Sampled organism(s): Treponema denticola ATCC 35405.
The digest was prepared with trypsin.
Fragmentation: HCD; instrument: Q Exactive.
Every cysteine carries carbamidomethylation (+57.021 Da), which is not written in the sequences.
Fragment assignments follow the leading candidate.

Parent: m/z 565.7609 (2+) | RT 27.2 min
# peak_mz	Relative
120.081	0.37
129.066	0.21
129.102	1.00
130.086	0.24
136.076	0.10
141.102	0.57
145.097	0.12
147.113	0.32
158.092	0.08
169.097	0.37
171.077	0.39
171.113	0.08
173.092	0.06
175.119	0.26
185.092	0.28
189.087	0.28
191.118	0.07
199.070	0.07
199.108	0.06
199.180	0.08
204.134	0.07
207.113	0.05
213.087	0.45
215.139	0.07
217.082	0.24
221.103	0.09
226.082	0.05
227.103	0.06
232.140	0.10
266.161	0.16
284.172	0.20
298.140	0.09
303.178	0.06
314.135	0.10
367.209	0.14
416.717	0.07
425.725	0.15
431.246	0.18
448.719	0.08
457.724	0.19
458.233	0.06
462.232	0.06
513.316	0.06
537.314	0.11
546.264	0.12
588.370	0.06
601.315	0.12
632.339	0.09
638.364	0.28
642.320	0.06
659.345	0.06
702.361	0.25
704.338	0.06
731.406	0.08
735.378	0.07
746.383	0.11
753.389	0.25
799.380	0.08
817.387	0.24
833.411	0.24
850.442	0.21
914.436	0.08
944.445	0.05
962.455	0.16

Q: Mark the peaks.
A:
147.113	y1
284.172	y2
601.315	y5
702.361	y6
817.387	y7
914.436	y8
457.724	y8 2+
217.082	b2
314.135	b3
129.102	y1-H2O
130.086	y1-NH3
266.161	y2-H2O
367.209	y3-CH4SO
537.314	y5-CH4SO
638.364	y6-CH4SO
753.389	y7-CH4SO
799.380	y7-H2O
850.442	y8-CH4SO
425.725	y8-CH4SO 2+
448.719	y8-H2O 2+
199.070	b2-H2O
189.087	a2

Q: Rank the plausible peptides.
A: TDPDTGIM(ox)HK
Conf.: 99%

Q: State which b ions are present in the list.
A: b2 and b3.

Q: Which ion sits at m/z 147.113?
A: You are looking at y1 at m/z 147.113, which corresponds to the last residue (K), charge 1+.